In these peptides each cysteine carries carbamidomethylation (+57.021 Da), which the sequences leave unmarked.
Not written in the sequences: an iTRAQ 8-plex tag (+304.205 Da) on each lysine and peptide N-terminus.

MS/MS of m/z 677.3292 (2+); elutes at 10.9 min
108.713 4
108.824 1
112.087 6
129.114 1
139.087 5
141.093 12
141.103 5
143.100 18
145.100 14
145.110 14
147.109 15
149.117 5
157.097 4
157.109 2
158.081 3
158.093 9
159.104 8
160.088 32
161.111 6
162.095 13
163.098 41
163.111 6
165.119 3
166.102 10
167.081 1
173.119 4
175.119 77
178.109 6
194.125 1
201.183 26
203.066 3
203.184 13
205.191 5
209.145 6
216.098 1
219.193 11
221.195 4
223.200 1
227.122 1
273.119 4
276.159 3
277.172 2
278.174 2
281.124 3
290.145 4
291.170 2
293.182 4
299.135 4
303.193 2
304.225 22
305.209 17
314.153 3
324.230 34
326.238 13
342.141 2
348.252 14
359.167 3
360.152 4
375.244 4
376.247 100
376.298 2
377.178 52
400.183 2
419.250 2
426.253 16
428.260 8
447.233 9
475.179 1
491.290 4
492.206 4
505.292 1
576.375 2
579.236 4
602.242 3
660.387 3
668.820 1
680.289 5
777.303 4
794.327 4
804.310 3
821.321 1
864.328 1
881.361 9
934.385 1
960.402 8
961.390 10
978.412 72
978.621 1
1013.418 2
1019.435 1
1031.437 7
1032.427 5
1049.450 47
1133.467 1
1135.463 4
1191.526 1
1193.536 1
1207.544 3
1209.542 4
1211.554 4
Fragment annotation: y1 = 175.119, y2 = 290.145, y3 = 377.178, y4 = 492.206, y5 = 579.236, y6 = 680.289, y7 = 794.327, y8 = 881.361, y9 = 978.412, b1 = 376.247, y1-H2O = 157.109, y1-NH3 = 158.093, y2-NH3 = 273.119, y3-H2O = 359.167, y3-NH3 = 360.152, y4-NH3 = 475.179, y7-NH3 = 777.303, y8-NH3 = 864.328, y9-H2O = 960.402, y9-NH3 = 961.390, a1 = 348.252, parent-NH3 2+ = 668.820, internal-SD = 203.066, internal-NT = 216.098, internal-PSN-H2O = 281.124, internal-PSN = 299.135, internal-PSNT = 400.183, internal-PSNTSD = 602.242, imm(R-NH3) = 112.087, imm(R) = 129.114
Suggested sequence: APSNTSDSDR, near certain, 99%
Modified residues: only the fixed ones
Elemental formula: C46[13C]7H88N17[15N]O23
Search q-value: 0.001
From protein: McnE protein (mcnE, B0JJW8)
Residues: 1043-1052
Organism: Microcystis aeruginosa
Observed mass: 1352.644 Da
Order not shown by the fragments: none

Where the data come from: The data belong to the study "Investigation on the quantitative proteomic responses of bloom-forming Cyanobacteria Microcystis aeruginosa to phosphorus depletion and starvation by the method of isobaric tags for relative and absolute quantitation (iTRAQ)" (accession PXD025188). Species sampled: Microcystis aeruginosa. Sample details: strain: FACHB-905; material: cells; medium: BG-11 with varied phosphorus; time: 7 days; mixed conditions: phosphorus 5.4 mg/L (2 replicates), 0.054 mg/L (3 replicates), 0 mg/L (3 replicates); fraction: SCX fraction 6. Peptides were produced with trypsin as the protease. MS2 spectra: HCD, acquired on Q Exactive HF.